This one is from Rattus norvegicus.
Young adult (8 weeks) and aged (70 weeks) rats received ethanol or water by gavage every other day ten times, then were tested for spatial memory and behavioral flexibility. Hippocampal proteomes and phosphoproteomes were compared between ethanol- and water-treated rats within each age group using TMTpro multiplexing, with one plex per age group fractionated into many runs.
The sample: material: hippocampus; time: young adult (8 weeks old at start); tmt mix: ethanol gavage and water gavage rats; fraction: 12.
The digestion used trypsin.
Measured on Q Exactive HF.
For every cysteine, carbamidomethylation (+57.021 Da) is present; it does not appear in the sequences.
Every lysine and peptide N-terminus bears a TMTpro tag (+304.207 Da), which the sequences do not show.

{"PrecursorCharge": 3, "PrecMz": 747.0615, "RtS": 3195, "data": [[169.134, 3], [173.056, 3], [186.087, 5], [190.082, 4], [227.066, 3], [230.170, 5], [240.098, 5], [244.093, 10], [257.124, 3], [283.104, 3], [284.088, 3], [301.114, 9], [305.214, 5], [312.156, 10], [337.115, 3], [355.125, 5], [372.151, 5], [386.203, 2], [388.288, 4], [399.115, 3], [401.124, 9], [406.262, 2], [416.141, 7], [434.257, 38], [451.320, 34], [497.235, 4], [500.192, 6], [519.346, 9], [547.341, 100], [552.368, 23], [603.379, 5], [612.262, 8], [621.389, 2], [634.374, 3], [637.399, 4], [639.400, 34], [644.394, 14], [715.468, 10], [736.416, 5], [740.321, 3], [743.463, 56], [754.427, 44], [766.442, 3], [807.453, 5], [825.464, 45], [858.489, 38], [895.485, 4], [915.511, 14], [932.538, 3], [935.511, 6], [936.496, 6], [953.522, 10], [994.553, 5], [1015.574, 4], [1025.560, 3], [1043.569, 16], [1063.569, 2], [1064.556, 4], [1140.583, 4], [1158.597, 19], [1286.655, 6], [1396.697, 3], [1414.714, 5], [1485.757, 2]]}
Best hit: EIPVDGQDQQADSTK, probability 99%
Mods: only the fixed ones
Calculated monoisotopic mass: 2238.1625 Da
Bonds covered: 14 of 14
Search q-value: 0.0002
Taxon: Rattus norvegicus
Observed mass: 2238.163 Da
Order not shown by the fragments: none
Peak assignments:
int DG: 173.056
int GQ: 186.087
int QD: 244.093
int QQ: 257.124
int DGQ: 301.114
tag ion: 305.214
int PVD: 312.156
int QDQ: 372.151
a1: 406.262
int DGQD: 416.141
b1: 434.257
y1: 451.320
int PVDGQ: 497.235
a2: 519.346
b2: 547.341
y2: 552.368
int PVDGQD: 612.262
y3-18: 621.389
y3: 639.400
b3: 644.394
a4: 715.468
y4-18: 736.416
b4: 743.463
y4: 754.427
y5-18: 807.453
y5: 825.464
b5: 858.489
b6: 915.511
y6-18: 935.511
y6-17: 936.496
y6: 953.522
a7: 1015.574
b7-18: 1025.560
b7: 1043.569
y7-18: 1063.569
y7-17: 1064.556
b8-18: 1140.583
b8: 1158.597
b9: 1286.655
b10-18: 1396.697
b10: 1414.714
b11: 1485.757